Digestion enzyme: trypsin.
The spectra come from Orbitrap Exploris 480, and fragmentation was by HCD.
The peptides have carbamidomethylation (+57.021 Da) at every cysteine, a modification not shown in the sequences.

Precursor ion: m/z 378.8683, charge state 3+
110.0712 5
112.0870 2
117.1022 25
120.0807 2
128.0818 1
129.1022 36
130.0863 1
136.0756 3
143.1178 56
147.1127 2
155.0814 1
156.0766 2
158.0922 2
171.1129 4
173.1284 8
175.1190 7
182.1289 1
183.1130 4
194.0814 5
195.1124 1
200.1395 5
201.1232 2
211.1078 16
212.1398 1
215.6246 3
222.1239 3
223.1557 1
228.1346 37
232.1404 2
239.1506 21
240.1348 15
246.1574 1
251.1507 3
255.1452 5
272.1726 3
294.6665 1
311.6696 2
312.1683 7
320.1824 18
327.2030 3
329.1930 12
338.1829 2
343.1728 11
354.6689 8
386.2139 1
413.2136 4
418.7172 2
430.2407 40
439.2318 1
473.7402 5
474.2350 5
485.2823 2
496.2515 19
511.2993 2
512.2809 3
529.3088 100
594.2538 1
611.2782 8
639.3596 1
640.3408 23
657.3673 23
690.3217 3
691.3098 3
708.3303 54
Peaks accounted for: 175.1190 -> y1 +R, 338.1829 -> y2 +Y, 439.2318 -> y3 +T, 496.2515 -> y4 +G, 611.2782 -> y5 +D, 708.3303 -> y6 +P, 354.6689 -> y6 2+, 418.7172 -> y7 2+ +K, 171.1129 -> b2 +GI, 158.0922 -> y1-NH3, 594.2538 -> y5-NH3, 690.3217 -> y6-H2O, 691.3098 -> y6-NH3, 473.7402 -> y8-H2O 2+, 474.2350 -> y8-NH3 2+, 143.1178 -> a2, 112.0870 -> immonium R-NH3, 136.0756 -> immonium Y
Rank 1: GIQKPDGTYR
Certainty: 99%
Calculated mass: 1133.5829 Da
Explained intensity: 29%
Cleavages seen: 8 of 9
Observed mass: 1133.583 Da